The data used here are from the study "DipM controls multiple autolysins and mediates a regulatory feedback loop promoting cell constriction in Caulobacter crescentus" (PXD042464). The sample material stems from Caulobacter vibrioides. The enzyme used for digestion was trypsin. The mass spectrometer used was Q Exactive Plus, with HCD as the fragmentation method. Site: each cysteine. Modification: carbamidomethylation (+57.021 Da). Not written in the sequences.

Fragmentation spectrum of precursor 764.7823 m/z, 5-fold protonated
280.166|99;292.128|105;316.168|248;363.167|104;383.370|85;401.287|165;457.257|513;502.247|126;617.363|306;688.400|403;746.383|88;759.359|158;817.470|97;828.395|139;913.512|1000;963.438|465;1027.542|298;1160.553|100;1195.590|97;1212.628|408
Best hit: MIAWFGGAEPVTAEGAMALASAYQAIGQNPQATDLIR, probability 90%
Calculated mass: 3818.8760 Da | Explained intensity: 85% | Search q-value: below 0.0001 | Protein: Soluble lytic murein transglycosylase SdpA (sdpA, A0A0H3C7P1) | Protein positions: 141-177 | Precursor neutral mass: 3818.875 Da
Matched peaks:
* 292.128 = internal-YQ
* 316.168 = b3
* 363.167 = internal-AYQ
* 401.287 = y3
* 457.257 = y8 2+
* 502.247 = b4
* 617.363 = y5
* 688.400 = y6
* 913.512 = y8
* 963.438 = b9
* 1027.542 = y9
* 1195.590 = y11-NH3
* 1212.628 = y11